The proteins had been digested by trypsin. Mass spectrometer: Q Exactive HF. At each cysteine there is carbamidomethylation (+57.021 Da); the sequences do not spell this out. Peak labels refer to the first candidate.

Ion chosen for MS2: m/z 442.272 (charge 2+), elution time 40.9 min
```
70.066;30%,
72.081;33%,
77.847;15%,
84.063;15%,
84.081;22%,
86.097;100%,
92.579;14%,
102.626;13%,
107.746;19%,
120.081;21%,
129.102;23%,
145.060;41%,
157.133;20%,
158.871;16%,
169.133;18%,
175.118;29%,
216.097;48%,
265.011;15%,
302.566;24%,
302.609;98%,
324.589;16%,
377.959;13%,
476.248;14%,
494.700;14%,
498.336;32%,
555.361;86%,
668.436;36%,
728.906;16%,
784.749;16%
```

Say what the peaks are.
m/z 175.118: y1
m/z 498.336: y4
m/z 555.361: y5
m/z 668.436: y6
m/z 145.060: b2
m/z 216.097: b3
m/z 70.066: imm(P)
m/z 86.097: imm(L/I)

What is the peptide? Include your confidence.
#1 SGALGPLIR 99%